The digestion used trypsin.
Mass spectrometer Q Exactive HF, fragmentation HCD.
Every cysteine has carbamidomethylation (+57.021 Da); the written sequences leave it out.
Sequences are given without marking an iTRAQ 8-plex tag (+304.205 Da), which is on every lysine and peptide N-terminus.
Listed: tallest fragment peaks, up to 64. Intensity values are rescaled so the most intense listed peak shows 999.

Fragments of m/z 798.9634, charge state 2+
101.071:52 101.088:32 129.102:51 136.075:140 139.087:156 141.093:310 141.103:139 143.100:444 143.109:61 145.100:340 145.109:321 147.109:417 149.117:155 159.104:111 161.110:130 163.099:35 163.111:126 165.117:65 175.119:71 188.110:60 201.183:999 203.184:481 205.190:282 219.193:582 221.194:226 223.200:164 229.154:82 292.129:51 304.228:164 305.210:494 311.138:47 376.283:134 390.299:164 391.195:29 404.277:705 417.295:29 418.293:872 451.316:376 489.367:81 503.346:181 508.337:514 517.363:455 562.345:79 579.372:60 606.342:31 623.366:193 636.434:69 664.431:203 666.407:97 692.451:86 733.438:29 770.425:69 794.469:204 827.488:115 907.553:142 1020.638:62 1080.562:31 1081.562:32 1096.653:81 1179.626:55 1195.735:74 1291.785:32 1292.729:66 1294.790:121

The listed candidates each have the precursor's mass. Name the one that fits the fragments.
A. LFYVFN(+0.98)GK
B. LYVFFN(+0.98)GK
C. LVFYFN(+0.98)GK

LVFYFN(+0.98)GK, option C. Compare the matched b and y ions: 7 for A, 7 for B and 10 for C.

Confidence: secure, 99%
Assignments: 136.075 -> immonium Y, 305.210 -> tag ion, 390.299 -> a1, 418.293 -> b1, 451.316 -> y1, 489.367 -> a2, 508.337 -> y2, 517.363 -> b2, 606.342 -> y3-NH3, 623.366 -> y3, 636.434 -> a3, 664.431 -> b3, 770.425 -> y4, 827.488 -> b4, 1080.562 -> y6, 1081.562 -> y6 isotope, 1179.626 -> y7